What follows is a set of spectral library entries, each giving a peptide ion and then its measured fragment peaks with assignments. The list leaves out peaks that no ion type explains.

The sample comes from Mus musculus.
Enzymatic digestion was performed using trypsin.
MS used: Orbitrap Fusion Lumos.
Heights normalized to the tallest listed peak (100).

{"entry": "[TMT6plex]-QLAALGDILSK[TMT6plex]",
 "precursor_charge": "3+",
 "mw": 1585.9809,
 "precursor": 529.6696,
 "peak_mz": [201.124,230.171,286.140,330.235,358.229,376.276,443.319,445.298,463.309,471.313,542.351,558.382,576.393,613.388,689.478,726.473,783.493,898.520],
 "rel_int": [7,72,6,6,27,87,4,6,100,29,49,4,44,76,6,11,5,68],
 "ion": ["LS internal","tag ion","LGD internal","a(1)","b(1)","y(1)","a(2)","y(2)-H2O","y(2)","b(2)","b(3)","y(3)-H2O","y(3)","b(4)","y(4)","b(5)","b(6)","b(7)"]}
Conf.: high

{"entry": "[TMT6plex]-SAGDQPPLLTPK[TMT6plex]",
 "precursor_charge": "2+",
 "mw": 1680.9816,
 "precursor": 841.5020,
 "peak_mz": [230.171,289.207,308.198,317.203,376.277,388.240,421.281,473.329,522.331,560.289,574.377,660.353,688.348,785.403,994.654,995.540,996.539],
 "rel_int": [100,4,3,6,30,8,4,29,3,36,7,6,19,5,4,3,4],
 "ion": ["tag ion","a(1)","PPL internal","b(1)","y(1)","b(2)","PPLL internal","y(2)","PPLLT internal","b(4)","y(3)","a(5)","b(5)","b(6)","y(7)","b(8)","b(8) isotope"]}
Conf.: high

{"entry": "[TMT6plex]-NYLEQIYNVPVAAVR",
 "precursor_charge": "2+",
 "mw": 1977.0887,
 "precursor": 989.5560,
 "peak_mz": [136.076,158.093,169.134,175.119,197.129,214.156,230.171,242.150,249.161,257.162,258.109,268.166,277.155,278.114,316.219,328.199,339.203,344.214,353.182,371.193,391.198,399.235,416.262,438.272,479.283,507.278,534.256,592.368,595.358,612.384,620.362,711.452,721.410,749.405,825.497,849.469,877.464,1101.645,1153.612,1229.701,1267.655,1358.748,1471.829],
 "rel_int": [27,12,23,55,27,7,100,7,8,11,9,26,7,11,20,9,25,68,7,10,6,7,9,15,42,56,6,12,12,33,32,9,11,48,9,12,63,9,8,16,14,13,11],
 "ion": ["imm(Y)","y(1)-NH3","VP-CO internal","y(1)","VP internal","QI-CO internal","tag ion","QI internal","YL-CO internal","y(2)-NH3","EQ internal","PVA internal","YL internal","YN internal","a(1)","y(3)-NH3","PVAA internal","b(1)","LEQ-H2O internal","LEQ internal","IYN internal","y(4)-NH3","y(4)","PVAAV internal","a(2)","b(2)","YLEQ internal","a(3)","y(6)-NH3","y(6)","b(3)","y(7)","a(4)","b(4)","y(8)","a(5)","b(5)","y(10)","b(7)","y(11)","b(8)","y(12)","y(13)"]}
Conf.: high

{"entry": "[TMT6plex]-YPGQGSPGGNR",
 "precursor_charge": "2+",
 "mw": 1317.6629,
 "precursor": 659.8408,
 "peak_mz": [155.082,158.093,175.119,212.103,230.171,272.136,283.141,326.147,365.240,393.234,427.194,463.726,483.232,500.259,547.309,587.291,644.312,675.367,732.389,772.372,791.426,819.421,829.393,908.434,909.420,926.445],
 "rel_int": [3,4,13,3,100,4,5,5,36,35,4,2,16,14,4,3,7,4,5,2,5,7,8,4,10,62],
 "ion": ["PG internal","y(1)-NH3","y(1)","PGG internal","tag ion","y(2)-NH3","PGQ internal","PGGN internal","a(1)","b(1)","PGQGS internal","y(10) 2+","y(5)-NH3","y(5)","b(3)","y(6)","y(7)","b(4)","b(5)","y(8)","a(6)","b(6)","y(9)","y(10)-H2O","y(10)-NH3","y(10)"]}
Conf.: high

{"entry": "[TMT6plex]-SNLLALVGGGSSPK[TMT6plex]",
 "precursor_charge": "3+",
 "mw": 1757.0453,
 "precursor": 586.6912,
 "peak_mz": [230.171,237.168,376.277,431.246,473.330,516.336,544.331,560.361,647.394,657.415,700.457,728.452,761.437,818.458,841.536],
 "rel_int": [92,11,78,12,72,12,53,10,5,49,6,100,9,26,31],
 "ion": ["tag ion","y(2) 2+","y(1)","b(2)","y(2)","a(3)","b(3)","y(3)","y(4)","b(4)","a(5)","b(5)","y(6)","y(7)","b(6)"]}
Conf.: high